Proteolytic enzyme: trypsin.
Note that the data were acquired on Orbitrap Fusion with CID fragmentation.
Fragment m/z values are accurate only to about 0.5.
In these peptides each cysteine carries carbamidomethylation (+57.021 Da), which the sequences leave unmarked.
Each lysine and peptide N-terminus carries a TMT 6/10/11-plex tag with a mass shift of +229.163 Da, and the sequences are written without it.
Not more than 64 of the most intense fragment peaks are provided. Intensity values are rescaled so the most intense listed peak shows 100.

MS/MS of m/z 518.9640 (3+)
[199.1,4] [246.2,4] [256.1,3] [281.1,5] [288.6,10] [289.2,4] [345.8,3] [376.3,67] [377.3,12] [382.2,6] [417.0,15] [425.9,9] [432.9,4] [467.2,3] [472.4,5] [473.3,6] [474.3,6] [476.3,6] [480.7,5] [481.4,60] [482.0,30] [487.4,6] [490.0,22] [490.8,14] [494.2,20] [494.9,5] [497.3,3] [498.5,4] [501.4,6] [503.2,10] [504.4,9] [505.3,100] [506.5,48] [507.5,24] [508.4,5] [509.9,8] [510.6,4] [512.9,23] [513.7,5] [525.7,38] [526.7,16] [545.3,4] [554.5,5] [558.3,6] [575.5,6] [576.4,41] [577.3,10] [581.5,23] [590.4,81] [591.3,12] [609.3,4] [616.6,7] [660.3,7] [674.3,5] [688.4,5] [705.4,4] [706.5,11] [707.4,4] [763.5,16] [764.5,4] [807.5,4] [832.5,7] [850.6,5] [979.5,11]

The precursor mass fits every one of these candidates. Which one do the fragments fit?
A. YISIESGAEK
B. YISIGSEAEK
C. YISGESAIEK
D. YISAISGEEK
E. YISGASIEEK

Option B. Looking at matched b and y ions, we get 10 for A, 13 for B, 6 for C, 7 for D and 6 for E.

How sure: almost certain
Peak assignments: 505.3: y2, 590.4: b9++, 376.3: y1, 481.4: b7-H2O++, 576.4: y3, 525.7: b8++ or y8++, 482.0: y7++, 512.9: prec-H2O+++, 581.5: b9-H2O++, 763.5: b5, 417.0: b6-H2O++ or y6-NH3++, 377.3: y1 iso1, 979.5: b7, 706.5: b4, 577.3: y3 iso1, 425.9: b6++, 487.4: y2-H2O, 850.6: b6, 764.5: b5 iso1, 705.4: y4, 707.4: b4 iso1